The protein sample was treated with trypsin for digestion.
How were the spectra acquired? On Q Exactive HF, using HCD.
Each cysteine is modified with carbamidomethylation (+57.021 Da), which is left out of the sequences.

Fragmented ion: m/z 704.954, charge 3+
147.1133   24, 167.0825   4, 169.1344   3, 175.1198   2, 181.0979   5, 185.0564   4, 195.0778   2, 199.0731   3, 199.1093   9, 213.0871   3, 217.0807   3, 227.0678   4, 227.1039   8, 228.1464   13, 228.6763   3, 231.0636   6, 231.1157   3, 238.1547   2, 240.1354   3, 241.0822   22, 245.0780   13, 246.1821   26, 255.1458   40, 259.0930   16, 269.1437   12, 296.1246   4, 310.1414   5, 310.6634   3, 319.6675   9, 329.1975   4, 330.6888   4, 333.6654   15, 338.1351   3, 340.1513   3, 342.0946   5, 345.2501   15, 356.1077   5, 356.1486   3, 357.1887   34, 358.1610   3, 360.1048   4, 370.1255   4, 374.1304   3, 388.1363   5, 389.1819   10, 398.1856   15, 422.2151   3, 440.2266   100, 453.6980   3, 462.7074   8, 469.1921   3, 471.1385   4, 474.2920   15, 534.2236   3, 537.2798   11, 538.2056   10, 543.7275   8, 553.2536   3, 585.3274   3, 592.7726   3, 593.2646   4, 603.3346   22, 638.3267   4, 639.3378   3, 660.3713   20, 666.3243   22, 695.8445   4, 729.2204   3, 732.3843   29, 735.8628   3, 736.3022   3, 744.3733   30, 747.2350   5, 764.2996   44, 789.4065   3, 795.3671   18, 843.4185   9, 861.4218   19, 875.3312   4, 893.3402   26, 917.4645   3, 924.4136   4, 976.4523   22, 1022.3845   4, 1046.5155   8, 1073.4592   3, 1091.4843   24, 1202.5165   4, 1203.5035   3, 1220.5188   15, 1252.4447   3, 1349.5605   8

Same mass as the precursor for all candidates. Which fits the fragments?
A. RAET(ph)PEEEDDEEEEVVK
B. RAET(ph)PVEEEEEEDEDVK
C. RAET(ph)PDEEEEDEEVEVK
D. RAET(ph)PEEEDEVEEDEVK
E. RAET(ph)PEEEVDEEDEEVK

Candidate A. For the b and y ions, the match counts are 18 for A, 5 for B, 10 for C, 12 for D and 11 for E.

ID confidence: confident, 99%
Matched peaks:
* 440.2266 = b4-98
* 764.2996 = b6
* 357.1887 = b3
* 732.3843 = y6
* 893.3402 = b7
* 246.1821 = y2
* 1091.4843 = y9
* 147.1133 = y1
* 976.4523 = y8
* 666.3243 = b6-98
* 603.3346 = y5
* 241.0822 = int EE-18
* 861.4218 = y7
* 795.3671 = b7-98
* 259.0930 = int EE
* 333.6654 = b6-98^2
* 1220.5188 = y10
* 474.2920 = y4
* 398.1856 = b7-98^2
* 345.2501 = y3
* 245.0780 = int ED
* 228.1464 = b2
* 269.1437 = b5-98^2
* 537.2798 = b5-98
* 538.2056 = b4
* 843.4185 = y7-18
* 199.1093 = int PE-28
* 1349.5605 = y11
* 227.1039 = int PE
* 462.7074 = b8-98^2
* 231.0636 = int DD
* 388.1363 = int EEE
* 342.0946 = int EDD-18
* 1022.3845 = b8
* 1202.5165 = y10-18
* 360.1048 = int EDD
* 370.1255 = int EEE-18
* 875.3312 = b7-18
* 329.1975 = a3
* 227.0678 = int ED-18
* 924.4136 = b8-98
* 1203.5035 = y10-17
* 1073.4592 = y9-18
* 1252.4447 = b10
* 358.1610 = int EEV
* 736.3022 = a6
* 585.3274 = y5-18
* 340.1513 = int EEV-18
* 338.1351 = int PEE-18
* 356.1486 = int PEE
* 217.0807 = int ED-28